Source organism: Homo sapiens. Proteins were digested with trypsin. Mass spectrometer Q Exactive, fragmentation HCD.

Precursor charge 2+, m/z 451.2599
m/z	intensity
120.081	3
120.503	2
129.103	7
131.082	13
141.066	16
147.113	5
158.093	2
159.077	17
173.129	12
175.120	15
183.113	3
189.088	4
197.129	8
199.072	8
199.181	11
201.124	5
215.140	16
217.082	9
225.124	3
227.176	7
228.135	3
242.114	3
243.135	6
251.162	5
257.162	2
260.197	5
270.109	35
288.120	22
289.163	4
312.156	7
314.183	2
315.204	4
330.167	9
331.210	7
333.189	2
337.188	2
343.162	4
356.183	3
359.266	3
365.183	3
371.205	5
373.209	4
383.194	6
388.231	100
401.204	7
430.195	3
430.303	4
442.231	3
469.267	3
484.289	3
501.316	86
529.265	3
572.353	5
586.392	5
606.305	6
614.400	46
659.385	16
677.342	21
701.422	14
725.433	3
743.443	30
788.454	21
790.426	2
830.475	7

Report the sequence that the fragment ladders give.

At charge 2+, a precursor m/z of 451.2599 gives a neutral mass of 900.505 Da.

The y-ion series, read from the C-terminus, with a start of 19.018 (water plus a proton):
y1 175.120: +156.102 = R
y? 289.163: +114.043 = a mass that would fit N, or G + G
y? 388.231: +99.068 = V
y? 501.316: +113.085 = L/I
y? 614.400: +113.084 = L/I
From the final y ion to the whole peptide (MH+): 287.11 = a gap (could be T + W, in either order)

b ions in order from the N-terminus, measured from a proton (1.007):
b2 217.082: +216.075 = a gap (could be D + T, or E + S, in either order)
b3 288.120: +71.038 = A
b4 401.204: +113.084 = L/I

These steps get as far as {216.075}ALLV{114.043}R, leaving the gaps open. L = Leu or Ile.

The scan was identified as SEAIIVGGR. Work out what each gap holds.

The gap of 216.075 is SE, calculated 216.075.
The gap of 114.043 is GG, calculated 114.043.
Whole peptide: calculated 900.503 Da, measured 900.505.

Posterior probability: 99%
What each peak is: 158.093 [y1-NH3], 175.120 [y1], 189.088 [a2], 199.072 [b2-H2O], 199.181 [internal-II-CO], 217.082 [b2], 227.176 [internal-II], 251.162 [y5++], 270.109 [b3-H2O], 288.120 [b3], 289.163 [y3], 371.205 [y4-NH3], 373.209 [a4], 383.194 [b4-H2O], 388.231 [y4], 401.204 [b4], 484.289 [y5-NH3], 501.316 [y5], 614.400 [y6]